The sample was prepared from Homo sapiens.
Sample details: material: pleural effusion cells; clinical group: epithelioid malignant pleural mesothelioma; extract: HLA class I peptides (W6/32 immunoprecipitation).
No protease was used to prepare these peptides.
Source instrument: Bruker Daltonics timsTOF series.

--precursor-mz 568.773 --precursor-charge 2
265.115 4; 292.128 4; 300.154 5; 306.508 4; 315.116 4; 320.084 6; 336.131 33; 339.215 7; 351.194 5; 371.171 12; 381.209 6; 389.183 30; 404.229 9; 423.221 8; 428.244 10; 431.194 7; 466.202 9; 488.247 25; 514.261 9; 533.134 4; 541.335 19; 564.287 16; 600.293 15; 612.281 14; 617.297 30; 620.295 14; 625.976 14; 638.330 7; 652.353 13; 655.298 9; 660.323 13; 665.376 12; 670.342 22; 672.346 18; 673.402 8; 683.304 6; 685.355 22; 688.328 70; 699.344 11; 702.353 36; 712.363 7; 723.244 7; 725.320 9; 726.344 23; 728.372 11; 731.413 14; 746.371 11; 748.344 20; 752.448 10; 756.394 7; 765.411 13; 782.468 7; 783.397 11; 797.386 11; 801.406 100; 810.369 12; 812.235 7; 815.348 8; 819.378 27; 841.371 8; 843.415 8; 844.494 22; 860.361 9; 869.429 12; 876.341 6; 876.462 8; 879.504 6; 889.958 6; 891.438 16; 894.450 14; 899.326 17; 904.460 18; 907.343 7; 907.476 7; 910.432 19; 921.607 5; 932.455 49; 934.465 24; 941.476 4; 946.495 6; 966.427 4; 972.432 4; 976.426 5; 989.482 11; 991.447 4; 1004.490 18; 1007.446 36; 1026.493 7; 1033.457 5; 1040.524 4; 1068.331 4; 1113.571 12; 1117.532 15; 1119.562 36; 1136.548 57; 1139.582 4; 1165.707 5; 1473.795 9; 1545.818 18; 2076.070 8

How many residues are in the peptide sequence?
It contains 9 residues.

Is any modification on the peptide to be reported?
No reportable modification.

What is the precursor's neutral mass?
1135.531 Da, which is the difference m/z − 1.00728 multiplied by 2.

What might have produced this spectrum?
MEKVEAIMW, very strong, 99%

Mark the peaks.
b5-H2O^2 (300.154); y2 (336.131); b3-H2O (371.171); b3 (389.183); KVEA internal (428.244); b4 (488.247); b5 (617.297); b6-H2O (670.342); b6 (688.328); y6 (748.344); b7-H2O (783.397); b7 (801.406); y7 (876.462); a8 (904.460); b8 (932.455); parent (1136.548)

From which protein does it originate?
GTPase IMAP family member 6 (GIMAP6, Q6P9H5), residues 216 to 224.

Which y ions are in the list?
y2, y6 and y7.

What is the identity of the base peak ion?
m/z: 801.406 | Ion: b7 | Description: the first 7 residues (MEKVEAI), charge 1+